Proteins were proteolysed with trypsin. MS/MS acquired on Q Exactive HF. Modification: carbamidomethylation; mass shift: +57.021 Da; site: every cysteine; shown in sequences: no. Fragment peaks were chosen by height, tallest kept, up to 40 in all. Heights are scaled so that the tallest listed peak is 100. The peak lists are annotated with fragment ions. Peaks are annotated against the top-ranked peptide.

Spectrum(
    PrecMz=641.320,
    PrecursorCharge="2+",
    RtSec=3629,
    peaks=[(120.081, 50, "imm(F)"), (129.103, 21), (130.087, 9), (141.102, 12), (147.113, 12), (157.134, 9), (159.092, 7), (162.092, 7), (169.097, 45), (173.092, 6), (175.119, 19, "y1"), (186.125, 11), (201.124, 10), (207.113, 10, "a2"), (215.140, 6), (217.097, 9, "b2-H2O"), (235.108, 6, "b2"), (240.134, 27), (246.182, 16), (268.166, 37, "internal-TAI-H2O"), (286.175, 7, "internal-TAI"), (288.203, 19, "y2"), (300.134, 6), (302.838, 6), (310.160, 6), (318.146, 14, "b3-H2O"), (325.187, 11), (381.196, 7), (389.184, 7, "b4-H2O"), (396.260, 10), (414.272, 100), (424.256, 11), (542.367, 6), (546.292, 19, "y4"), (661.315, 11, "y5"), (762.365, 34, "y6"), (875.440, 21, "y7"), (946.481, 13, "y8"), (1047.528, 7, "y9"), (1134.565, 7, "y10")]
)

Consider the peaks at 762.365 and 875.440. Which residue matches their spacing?
With a residue mass of 113.084, leucine or isoleucine (L/I) matches the gap of 113.075.

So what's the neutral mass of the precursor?
The expression (m/z − 1.00728) × 2 evaluates to 1280.625 Da.

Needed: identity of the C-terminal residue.
R, that is, arginine.

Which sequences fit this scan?
- FSTAITDEEIR (99%)